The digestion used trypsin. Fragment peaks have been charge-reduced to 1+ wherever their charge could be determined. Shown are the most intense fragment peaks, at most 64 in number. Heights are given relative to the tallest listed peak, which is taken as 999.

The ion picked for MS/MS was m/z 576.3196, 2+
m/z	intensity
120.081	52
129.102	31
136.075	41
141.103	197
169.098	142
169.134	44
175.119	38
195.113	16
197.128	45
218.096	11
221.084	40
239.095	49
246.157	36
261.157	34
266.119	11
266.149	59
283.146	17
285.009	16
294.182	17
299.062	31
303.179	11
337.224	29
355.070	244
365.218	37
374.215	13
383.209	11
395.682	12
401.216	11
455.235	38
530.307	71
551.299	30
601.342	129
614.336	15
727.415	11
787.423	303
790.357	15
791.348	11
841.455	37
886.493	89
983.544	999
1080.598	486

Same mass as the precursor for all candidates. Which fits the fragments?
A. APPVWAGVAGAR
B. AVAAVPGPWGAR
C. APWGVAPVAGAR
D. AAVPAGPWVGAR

Chosen: A (APPVWAGVAGAR). Totals of matched b and y ions: 14 for A, 4 for B, 7 for C and 4 for D.

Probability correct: 99%
Peak labels: 141.103 a2; 169.098 b2; 169.134 int PV-CO; 175.119 y1; 195.113 int PP; 197.128 int PV; 246.157 y2; 266.149 b3; 294.182 int PPV; 303.179 y3; 337.224 a4; 365.218 b4; 374.215 y4; 383.209 int PVW; 530.307 y6; 551.299 b5; 601.342 y7; 787.423 y8; 886.493 y9; 983.544 y10; 1080.598 y11